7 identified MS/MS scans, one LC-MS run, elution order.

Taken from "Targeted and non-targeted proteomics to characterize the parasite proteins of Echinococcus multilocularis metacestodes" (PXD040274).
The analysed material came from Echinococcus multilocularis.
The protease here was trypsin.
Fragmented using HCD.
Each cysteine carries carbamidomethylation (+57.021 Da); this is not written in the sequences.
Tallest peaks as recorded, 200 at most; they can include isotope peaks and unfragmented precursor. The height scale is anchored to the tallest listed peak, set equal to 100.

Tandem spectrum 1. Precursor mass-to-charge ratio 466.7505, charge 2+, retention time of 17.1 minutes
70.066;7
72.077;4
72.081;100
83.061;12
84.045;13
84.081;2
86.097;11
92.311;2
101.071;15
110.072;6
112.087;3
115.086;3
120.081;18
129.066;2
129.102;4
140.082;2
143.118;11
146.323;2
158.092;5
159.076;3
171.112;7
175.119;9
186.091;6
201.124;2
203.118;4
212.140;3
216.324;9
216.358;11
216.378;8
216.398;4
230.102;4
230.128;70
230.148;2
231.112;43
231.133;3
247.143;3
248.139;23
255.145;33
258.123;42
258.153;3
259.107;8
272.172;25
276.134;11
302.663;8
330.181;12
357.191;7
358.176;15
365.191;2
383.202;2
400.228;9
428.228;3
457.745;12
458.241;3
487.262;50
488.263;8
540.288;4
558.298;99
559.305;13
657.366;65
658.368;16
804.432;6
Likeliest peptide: QFVASQPR
Estimated confidence: 0.99
Molecular formula: C41H65N13O12 | Backbone bonds with an ion: 7 of 7 | Stretches of unproven order: none
Peaks accounted for:
mz,ion
70.07,P immonium
72.08,V immonium
84.05,Q-NH3 immonium
101.07,a1
112.09,R-NH3 immonium
120.08,F immonium
143.12,internal VA-CO
158.09,y1-NH3
159.08,internal AS
171.11,internal VA
175.12,y1
247.14,internal FV
248.14,a2
255.15,y2-NH3
258.12,b2-H2O
259.11,b2-NH3
272.17,y2
276.13,b2
357.19,b3-H2O
358.18,b3-NH3
383.20,y3-NH3
400.23,y3
428.23,b4-H2O
457.75,parent-H2O^2
458.24,parent-NH3^2
487.26,y4
488.26,y4 iso1
540.29,y5-H2O
558.30,y5
559.31,y5 iso1
657.37,y6
658.37,y6 iso1
804.43,y7

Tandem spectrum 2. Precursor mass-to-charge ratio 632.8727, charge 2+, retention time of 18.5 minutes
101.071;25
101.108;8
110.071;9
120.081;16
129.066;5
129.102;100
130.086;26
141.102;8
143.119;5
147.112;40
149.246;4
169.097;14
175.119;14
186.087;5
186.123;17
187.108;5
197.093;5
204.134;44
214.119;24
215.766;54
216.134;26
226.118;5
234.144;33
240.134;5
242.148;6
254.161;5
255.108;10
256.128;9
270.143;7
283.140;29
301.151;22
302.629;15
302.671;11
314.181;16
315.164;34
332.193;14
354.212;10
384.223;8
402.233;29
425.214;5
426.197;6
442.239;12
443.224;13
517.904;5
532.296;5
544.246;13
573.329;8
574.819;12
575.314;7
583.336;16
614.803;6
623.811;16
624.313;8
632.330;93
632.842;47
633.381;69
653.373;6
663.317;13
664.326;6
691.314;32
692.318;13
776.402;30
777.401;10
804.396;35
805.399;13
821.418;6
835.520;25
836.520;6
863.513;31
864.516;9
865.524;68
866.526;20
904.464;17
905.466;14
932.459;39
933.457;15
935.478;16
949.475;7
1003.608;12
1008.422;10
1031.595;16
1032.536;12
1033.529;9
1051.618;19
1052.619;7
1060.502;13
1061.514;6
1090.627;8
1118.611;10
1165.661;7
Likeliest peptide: VNSVPRPIPASK
Estimated confidence: 0.99
Molecular formula: C56H97N17O16 | Backbone bonds with an ion: 8 of 11 | Stretches of unproven order: P5-R6, P7-I8, P9-A10
Peaks accounted for:
mz,ion
101.11,K immonium
129.10,y1-H2O
130.09,y1-NH3
147.11,y1
186.12,a2
197.09,b2-NH3
214.12,b2
216.13,y2-H2O
234.14,y2
256.13,internal PAS
283.14,b3-H2O
301.15,b3
384.22,y4-H2O
402.23,y4
574.82,y11-NH3^2
583.34,y11^2
653.37,b6
863.51,b8
864.52,b8 iso1
865.52,y8
866.53,y8 iso1
1003.61,a10
1031.60,b10
1051.62,y10
1052.62,y10 iso1
1090.63,a11
1118.61,b11
1165.66,y11
Another precursor seems to contribute: DRGNTFLQQGK (2+, m/z 632.33): y2 204.13, y3 332.19, b5 544.25, b6 691.31, b7 804.40, b8 932.46

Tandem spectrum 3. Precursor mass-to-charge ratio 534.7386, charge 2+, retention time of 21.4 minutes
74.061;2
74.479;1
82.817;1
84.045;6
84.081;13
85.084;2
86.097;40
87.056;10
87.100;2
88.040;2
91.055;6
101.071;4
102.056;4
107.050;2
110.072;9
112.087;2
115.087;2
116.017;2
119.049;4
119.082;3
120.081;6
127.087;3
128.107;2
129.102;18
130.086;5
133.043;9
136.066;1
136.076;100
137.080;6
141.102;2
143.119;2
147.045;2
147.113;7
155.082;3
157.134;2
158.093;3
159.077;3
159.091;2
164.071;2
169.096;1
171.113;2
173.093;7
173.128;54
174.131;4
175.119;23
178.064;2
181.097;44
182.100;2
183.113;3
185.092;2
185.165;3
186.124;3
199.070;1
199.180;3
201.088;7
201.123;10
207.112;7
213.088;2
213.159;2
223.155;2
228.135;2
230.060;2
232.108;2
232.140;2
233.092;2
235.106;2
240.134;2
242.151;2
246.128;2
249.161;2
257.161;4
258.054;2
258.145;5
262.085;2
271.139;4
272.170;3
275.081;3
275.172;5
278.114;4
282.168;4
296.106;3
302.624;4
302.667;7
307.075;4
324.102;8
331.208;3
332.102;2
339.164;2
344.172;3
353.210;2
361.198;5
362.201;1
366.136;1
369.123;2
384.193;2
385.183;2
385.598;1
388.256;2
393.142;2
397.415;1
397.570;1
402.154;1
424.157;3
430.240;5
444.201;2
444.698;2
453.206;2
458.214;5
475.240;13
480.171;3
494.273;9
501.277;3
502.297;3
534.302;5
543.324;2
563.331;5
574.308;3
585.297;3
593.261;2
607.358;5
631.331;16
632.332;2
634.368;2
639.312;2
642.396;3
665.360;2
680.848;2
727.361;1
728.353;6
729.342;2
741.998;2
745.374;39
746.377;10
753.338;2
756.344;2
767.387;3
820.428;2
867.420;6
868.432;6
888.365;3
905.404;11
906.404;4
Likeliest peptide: YCNGVNWR
Estimated confidence: 0.99
Molecular formula: C46H65N15O13S | Backbone bonds with an ion: 7 of 7 | Stretches of unproven order: none
Peaks accounted for:
mz,ion
87.06,N immonium
112.09,R-NH3 immonium
133.04,C(cam) immonium
136.08,Y immonium
137.08,Y immonium iso1
158.09,y1-NH3
159.09,W immonium
175.12,y1
271.14,internal NGV
296.11,a2
324.10,b2
332.10,internal CNG
344.17,y2-NH3
361.20,y2
362.20,y2 iso1
385.18,internal NGVN
453.21,y7^2
458.21,y3-NH3
475.24,y3
574.31,y4
631.33,y5
632.33,y5 iso1
728.35,y6-NH3
745.37,y6
746.38,y6 iso1
905.40,y7
906.40,y7 iso1

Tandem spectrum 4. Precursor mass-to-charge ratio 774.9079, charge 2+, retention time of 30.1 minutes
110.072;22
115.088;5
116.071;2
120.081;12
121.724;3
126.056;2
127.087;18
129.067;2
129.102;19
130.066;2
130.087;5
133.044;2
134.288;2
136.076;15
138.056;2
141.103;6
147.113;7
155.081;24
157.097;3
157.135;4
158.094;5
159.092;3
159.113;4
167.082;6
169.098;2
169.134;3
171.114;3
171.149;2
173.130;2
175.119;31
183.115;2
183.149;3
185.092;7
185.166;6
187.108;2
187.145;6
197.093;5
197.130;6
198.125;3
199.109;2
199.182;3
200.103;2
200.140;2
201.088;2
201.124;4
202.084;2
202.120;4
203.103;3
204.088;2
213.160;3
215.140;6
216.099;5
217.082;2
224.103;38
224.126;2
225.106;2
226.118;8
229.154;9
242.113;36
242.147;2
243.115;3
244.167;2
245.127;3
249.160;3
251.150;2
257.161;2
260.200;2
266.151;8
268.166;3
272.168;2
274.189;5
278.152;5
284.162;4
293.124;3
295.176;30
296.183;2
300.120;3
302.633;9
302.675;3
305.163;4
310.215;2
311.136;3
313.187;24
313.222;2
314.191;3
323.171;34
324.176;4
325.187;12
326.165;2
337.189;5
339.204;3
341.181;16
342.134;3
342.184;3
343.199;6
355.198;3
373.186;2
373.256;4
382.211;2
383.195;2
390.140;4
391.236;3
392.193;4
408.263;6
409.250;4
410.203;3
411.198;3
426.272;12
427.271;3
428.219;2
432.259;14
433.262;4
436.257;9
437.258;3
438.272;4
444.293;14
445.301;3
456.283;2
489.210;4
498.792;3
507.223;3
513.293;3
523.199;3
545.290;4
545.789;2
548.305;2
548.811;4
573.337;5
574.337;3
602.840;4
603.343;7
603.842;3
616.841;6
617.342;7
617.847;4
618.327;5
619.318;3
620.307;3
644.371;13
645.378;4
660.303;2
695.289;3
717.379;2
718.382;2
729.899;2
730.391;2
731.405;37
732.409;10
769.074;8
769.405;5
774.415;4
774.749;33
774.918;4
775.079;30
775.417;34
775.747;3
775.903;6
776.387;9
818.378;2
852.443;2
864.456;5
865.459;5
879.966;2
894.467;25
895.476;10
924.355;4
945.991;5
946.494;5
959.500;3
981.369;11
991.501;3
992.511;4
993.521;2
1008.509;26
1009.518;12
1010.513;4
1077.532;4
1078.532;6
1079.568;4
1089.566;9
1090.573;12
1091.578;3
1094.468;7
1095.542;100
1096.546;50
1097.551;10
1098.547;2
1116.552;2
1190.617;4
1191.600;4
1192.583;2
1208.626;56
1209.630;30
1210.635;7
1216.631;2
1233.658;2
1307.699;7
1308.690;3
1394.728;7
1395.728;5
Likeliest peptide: GPSVISNYSAEAVVR
Estimated confidence: 0.99
Molecular formula: C67H109N19O23 | Backbone bonds with an ion: 13 of 14 | Stretches of unproven order: G1-P2
Peaks accounted for:
mz,ion
127.09,a2
136.08,Y immonium
155.08,b2
157.10,internal PS-CO
158.09,y1-NH3
159.11,internal SV-CO
167.08,internal PS-H2O
169.10,internal SV-H2O
171.11,internal AV
173.13,internal IS-CO
175.12,y1
183.12,internal IS-H2O
185.09,internal PS
185.17,internal VI-CO
187.11,internal SV
201.09,internal AE
201.12,internal IS
202.08,internal SN
213.16,internal VI
224.10,b3-H2O
225.11,b3-H2O iso1
242.11,b3
243.12,b3 iso1
257.16,y2-NH3
266.15,internal PSV-H2O
274.19,y2
284.16,internal PSV
313.19,a4
314.19,a4 iso1
323.17,b4-H2O
324.18,b4-H2O iso1
341.18,b4
342.18,b4 iso1
373.26,y3
436.26,b5-H2O
437.26,b5-H2O iso1
444.29,y4
445.30,y4 iso1
573.34,y5
574.34,y5 iso1
644.37,y6
645.38,y6 iso1
731.41,y7
732.41,y7 iso1
894.47,y8
895.48,y8 iso1
1008.51,y9
1009.52,y9 iso1
1010.51,y9 iso2
1077.53,y10-H2O
1095.54,y10
1096.55,y10 iso1
1097.55,y10 iso2
1098.55,y10 iso3
1190.62,y11-H2O
1191.60,y11-NH3
1208.63,y11
1209.63,y11 iso1
1210.64,y11 iso2
1307.70,y12
1394.73,y13
1395.73,y13 iso1

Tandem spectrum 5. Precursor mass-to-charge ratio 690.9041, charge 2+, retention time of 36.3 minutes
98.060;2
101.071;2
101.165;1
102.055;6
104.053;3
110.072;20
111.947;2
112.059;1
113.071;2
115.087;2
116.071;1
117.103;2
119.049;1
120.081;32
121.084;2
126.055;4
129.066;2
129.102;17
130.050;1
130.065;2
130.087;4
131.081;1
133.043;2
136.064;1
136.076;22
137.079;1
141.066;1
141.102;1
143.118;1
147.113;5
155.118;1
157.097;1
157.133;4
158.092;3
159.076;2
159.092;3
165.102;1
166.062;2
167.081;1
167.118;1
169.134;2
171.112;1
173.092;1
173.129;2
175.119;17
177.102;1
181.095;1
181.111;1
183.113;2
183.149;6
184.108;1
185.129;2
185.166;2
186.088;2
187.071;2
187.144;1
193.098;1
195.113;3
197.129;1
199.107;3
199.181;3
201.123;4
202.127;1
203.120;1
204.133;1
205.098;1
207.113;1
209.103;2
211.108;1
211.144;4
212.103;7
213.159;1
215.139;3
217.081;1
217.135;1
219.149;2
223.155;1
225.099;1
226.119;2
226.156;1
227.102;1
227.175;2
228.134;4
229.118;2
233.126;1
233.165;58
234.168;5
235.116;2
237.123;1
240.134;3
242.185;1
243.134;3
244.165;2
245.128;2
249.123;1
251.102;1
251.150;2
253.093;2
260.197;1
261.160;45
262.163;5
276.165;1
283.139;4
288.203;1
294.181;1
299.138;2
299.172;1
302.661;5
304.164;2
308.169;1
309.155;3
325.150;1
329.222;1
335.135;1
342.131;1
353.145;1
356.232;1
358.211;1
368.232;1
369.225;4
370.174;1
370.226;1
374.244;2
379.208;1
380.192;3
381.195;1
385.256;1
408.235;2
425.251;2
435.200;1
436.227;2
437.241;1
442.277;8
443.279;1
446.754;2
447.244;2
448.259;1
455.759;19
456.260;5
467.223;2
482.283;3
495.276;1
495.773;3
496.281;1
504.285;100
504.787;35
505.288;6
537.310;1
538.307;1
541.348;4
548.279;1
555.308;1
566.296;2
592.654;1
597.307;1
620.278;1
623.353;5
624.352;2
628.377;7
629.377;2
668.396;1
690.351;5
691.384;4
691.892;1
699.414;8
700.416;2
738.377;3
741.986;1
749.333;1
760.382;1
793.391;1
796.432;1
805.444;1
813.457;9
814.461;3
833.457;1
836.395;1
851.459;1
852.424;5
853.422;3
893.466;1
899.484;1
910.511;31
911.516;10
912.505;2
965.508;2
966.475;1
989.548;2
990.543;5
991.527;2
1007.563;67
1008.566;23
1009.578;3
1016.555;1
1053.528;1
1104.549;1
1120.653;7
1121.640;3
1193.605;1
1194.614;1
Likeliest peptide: FIIPPNASVGPLR
Estimated confidence: 0.99
Molecular formula: C65H105N17O16 | Backbone bonds with an ion: 11 of 12 | Stretches of unproven order: F1-I2
Peaks accounted for:
mz,ion
120.08,F immonium
121.08,F immonium iso1
129.10,internal VG-CO
131.08,internal AS-CO
141.07,internal AS-H2O
157.10,internal VG
158.09,y1-NH3
159.08,internal AS
167.12,internal PP-CO
175.12,y1
183.15,internal IP-CO
184.11,internal PN-CO
186.09,internal NA
195.11,internal PP
199.18,internal II-CO
211.14,internal IP
212.10,internal PN
227.18,internal II
233.17,a2
234.17,a2 iso1
261.16,b2
262.16,b2 iso1
283.14,internal PNA
288.20,y2
309.16,internal PPN
356.23,b3-H2O
368.23,y3-NH3
370.17,internal PNAS
374.24,b3
380.19,internal PPNA
381.20,internal PPNA iso1
385.26,y3
425.25,y4-NH3
442.28,y4
443.28,y4 iso1
446.75,y9-H2O^2
447.24,y9-NH3^2
455.76,y9^2
456.26,y9^2 iso1
467.22,internal PPNAS
495.28,y10-H2O^2
495.77,y10-NH3^2
504.29,y10^2
504.79,y10^2 iso1
505.29,y10^2 iso2
541.35,y5
566.30,internal PPNASV
628.38,y6
629.38,y6 iso1
699.41,y7
700.42,y7 iso1
796.43,y8-NH3
813.46,y8
814.46,y8 iso1
910.51,y9
911.52,y9 iso1
989.55,y10-H2O
990.54,y10-NH3
1007.56,y10
1008.57,y10 iso1
1009.58,y10 iso2
1120.65,y11

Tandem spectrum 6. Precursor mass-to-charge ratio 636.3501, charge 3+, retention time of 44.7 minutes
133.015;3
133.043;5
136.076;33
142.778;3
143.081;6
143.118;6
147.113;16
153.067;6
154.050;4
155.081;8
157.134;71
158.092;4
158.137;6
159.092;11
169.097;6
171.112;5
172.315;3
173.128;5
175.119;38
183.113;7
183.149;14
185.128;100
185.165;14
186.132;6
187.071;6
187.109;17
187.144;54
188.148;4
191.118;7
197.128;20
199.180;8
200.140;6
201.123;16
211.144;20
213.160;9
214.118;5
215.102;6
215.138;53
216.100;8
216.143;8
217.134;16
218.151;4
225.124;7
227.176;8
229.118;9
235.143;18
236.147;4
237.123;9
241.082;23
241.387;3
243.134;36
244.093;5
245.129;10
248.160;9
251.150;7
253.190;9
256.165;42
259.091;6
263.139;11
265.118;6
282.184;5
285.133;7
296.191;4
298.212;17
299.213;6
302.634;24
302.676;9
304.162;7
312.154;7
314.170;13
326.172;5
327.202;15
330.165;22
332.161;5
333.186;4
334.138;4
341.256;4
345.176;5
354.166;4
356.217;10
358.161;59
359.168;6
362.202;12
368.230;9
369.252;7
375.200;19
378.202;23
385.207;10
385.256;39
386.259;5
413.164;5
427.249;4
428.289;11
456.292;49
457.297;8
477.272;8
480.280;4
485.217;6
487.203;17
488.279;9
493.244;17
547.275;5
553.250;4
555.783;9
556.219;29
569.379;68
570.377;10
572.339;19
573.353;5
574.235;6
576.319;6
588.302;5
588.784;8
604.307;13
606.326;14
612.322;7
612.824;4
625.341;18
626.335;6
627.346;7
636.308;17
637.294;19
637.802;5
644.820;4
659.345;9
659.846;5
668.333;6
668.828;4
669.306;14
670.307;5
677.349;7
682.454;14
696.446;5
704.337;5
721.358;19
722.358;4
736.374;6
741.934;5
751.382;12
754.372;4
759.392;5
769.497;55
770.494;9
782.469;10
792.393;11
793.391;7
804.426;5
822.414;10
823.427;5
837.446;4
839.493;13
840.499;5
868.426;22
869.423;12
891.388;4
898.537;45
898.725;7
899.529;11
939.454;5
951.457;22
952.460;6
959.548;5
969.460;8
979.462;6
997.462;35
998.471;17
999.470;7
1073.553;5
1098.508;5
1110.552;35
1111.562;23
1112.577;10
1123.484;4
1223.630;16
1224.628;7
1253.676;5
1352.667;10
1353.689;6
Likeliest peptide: TLYVIPFSM[+15.9949]GPIGSPLAK
Estimated confidence: 0.99
Molecular formula: C90H143N19O24S | Backbone bonds with an ion: 11 of 17 | Stretches of unproven order: T1-L2, P6-F7, S8-M9, P11-I12, G13-S14, P15-L16
Peaks accounted for:
mz,ion
136.08,Y immonium
147.11,y1
187.14,a2
188.15,a2 iso1
197.13,b2-H2O
200.14,y2-H2O
201.12,y2-NH3
215.14,b2
216.14,b2 iso1
218.15,y2
378.20,b3
428.29,y4
477.27,b4
572.34,y6
627.35,y13-CH4SO^2
659.35,y13^2
659.85,y13^2 iso1
782.47,y8
839.49,y9
840.50,y9 iso1
1073.55,y11
Another precursor seems to contribute: ELEIHFAEFADLMNTK (3+, m/z 636.65): b2 243.13, y2 248.16, y3 362.20, y4 493.24, y5 606.33, y6 721.36, y7 792.39, y8 939.45, b8 969.46

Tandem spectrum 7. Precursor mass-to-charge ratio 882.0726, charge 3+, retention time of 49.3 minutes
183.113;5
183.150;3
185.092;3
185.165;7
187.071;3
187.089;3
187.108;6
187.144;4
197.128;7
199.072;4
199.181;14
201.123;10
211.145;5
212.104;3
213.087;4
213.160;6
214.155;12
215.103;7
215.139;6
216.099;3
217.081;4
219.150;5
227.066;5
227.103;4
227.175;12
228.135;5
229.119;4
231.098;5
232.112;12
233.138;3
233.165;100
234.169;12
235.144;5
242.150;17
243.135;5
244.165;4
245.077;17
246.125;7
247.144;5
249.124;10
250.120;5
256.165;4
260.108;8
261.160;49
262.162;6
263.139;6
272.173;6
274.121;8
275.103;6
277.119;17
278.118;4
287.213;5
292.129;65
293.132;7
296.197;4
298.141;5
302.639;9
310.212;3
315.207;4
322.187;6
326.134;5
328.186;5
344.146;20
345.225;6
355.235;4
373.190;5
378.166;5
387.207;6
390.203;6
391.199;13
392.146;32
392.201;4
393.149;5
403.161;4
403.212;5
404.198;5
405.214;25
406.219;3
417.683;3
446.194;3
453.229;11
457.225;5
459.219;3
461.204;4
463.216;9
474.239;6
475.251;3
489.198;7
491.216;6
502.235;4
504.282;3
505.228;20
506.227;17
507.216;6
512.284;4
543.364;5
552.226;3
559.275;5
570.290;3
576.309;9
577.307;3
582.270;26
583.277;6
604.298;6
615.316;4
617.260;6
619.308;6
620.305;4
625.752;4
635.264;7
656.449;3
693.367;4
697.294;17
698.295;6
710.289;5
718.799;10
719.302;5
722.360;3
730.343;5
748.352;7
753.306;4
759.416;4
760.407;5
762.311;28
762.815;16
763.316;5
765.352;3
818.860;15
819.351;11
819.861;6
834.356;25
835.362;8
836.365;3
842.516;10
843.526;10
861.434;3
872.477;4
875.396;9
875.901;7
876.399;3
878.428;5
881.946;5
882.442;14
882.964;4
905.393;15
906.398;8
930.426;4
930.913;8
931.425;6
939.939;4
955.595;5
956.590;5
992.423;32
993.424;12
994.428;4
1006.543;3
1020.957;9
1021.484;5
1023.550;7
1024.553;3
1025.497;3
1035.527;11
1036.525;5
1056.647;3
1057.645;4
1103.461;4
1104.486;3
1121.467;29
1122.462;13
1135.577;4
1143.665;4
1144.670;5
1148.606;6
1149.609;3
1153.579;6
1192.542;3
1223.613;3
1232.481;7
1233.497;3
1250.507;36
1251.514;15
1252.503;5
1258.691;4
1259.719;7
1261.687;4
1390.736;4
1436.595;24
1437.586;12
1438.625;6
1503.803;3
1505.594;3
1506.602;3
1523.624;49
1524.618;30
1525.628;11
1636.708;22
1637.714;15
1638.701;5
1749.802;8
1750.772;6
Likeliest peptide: LFEDVYQIISWEESAHDEMFR
Estimated confidence: 0.99
Molecular formula: C120H170N28O38S | Backbone bonds with an ion: 17 of 20 | Stretches of unproven order: L1-F2, Y6-Q7, F20-R21
Peaks accounted for:
mz,ion
183.11,internal IS-H2O
187.11,internal DV-CO
199.07,internal ES-H2O
199.18,internal II-CO
201.12,internal IS
214.16,internal QI-CO
215.10,internal DV
217.08,internal ES
227.07,internal ED-H2O
227.18,internal II
233.17,a2
234.17,a2 iso1
235.14,internal VY-CO
242.15,internal QI
245.08,internal ED
246.13,internal SW-CO
249.12,internal FE-CO
261.16,b2
262.16,b2 iso1
263.14,internal VY
274.12,internal SW
277.12,internal FE
292.13,internal YQ
293.13,internal YQ iso1
322.19,y2
326.13,internal EDV-H2O
344.15,internal EDV
355.24,internal QII
378.17,internal DVY
390.20,b3
391.20,internal VYQ
392.15,internal FED
392.20,internal VYQ iso1
393.15,internal FED iso1
403.16,internal SWE
405.21,internal YQI
406.22,internal YQI iso1
417.68,y6^2
453.23,y3
491.22,internal FEDV
504.28,internal VYQI
505.23,b4
506.23,internal DVYQ
552.23,y9-H2O^2
582.27,y4
583.28,y4 iso1
604.30,b5
625.75,y10^2
697.29,y5
698.30,y5 iso1
710.29,y11-NH3^2
718.80,y11^2
719.30,y11^2 iso1
753.31,y12-H2O^2
762.31,y12^2
762.82,y12^2 iso1
763.32,y12^2 iso2
818.86,y13^2
834.36,y6
835.36,y6 iso1
836.37,y6 iso2
875.40,y14^2
875.90,y14^2 iso1
876.40,y14^2 iso2
905.39,y7
906.40,y7 iso1
930.43,y15-H2O^2
930.91,y15-NH3^2
992.42,y8
993.42,y8 iso1
994.43,y8 iso2
1020.96,y16^2
1103.46,y9-H2O
1121.47,y9
1122.46,y9 iso1
1192.54,y19^2
1250.51,y10
1251.51,y10 iso1
1436.60,y11
1437.59,y11 iso1
1505.59,y12-H2O
1506.60,y12-H2O iso1
1523.62,y12
1524.62,y12 iso1
1525.63,y12 iso2
1636.71,y13
1637.71,y13 iso1
1749.80,y14